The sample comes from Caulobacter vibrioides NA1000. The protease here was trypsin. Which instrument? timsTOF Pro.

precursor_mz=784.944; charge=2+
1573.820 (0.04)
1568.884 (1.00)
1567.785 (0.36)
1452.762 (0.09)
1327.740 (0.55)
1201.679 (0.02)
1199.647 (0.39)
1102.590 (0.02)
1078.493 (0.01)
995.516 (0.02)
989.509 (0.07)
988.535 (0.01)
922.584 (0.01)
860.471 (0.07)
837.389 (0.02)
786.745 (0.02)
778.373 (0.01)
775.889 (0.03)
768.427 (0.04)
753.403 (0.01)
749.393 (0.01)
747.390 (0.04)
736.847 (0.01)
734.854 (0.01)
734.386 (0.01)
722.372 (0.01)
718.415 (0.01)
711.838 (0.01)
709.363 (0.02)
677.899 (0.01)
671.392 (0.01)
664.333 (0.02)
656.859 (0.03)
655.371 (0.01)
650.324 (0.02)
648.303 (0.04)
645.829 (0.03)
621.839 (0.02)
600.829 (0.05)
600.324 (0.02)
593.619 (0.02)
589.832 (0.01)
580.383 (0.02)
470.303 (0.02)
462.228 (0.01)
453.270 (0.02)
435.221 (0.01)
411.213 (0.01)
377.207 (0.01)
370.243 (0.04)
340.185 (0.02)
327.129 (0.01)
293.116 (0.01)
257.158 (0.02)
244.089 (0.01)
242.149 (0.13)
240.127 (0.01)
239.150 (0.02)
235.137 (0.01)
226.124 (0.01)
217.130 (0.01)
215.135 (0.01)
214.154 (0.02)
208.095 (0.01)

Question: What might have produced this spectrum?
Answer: LQKPIELVNEVMR
Estimated probability: 99%

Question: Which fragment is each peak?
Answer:
* 214.15 = a2
* 242.15 = b2
* 340.19 = internal PIE
* 370.24 = b3
* 453.27 = internal PIEL
* 580.38 = b5
* 600.32 = y10++
* 648.30 = y5
* 655.37 = y11-H2O++
* 747.39 = y6
* 860.47 = y7
* 989.51 = y8
* 1102.59 = y9
* 1199.65 = y10
* 1327.74 = y11
* 1568.88 = precursor

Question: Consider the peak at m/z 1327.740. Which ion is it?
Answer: m/z 1327.740 is due to y11, that is, the last 11 residues (KPIELVNEVMR), charge 1+.